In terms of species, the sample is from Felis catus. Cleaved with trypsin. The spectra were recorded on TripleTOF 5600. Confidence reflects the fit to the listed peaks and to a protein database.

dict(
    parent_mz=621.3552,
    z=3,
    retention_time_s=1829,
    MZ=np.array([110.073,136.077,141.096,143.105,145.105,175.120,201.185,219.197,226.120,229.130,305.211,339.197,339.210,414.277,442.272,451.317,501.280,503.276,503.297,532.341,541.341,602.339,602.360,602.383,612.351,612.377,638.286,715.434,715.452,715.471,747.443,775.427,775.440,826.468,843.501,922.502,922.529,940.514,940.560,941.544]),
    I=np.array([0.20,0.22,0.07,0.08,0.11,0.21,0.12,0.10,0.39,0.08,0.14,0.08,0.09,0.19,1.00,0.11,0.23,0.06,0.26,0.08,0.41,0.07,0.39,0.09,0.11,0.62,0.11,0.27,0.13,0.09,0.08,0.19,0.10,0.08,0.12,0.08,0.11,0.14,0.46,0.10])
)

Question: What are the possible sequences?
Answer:
  (itraq8)-HVAYFPQIVSVAAR (almost certain)

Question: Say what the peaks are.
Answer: 110.073 H immonium | 136.077 Y immonium | 175.120 y1 | 226.120 int. PQ | 229.130 y2-NH3 | 305.211 intact tag | 414.277 a1 | 442.272 b1 | 501.280 b6-H2O 2+ | 503.297 y5 | 541.341 b2 | 602.360 y6 | 612.377 b3 | 715.452 y7 | 747.443 a4 | 775.440 b4 | 826.468 y8-NH3 | 843.501 y8 | 922.502 b5 | 922.529 y9-H2O | 940.560 y9

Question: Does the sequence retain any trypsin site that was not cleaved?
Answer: Missed sites: 0.

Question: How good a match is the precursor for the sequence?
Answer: The theoretical m/z is 621.3578, which gives an error of -4.3 ppm.

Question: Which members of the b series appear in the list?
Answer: b1, b2, b3, b4 and b5.

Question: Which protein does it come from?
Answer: Isochorismatase domain containing 2 (A0ABI7ZZQ1), residues 29 to 42 (other genes whose proteins hold it: 3).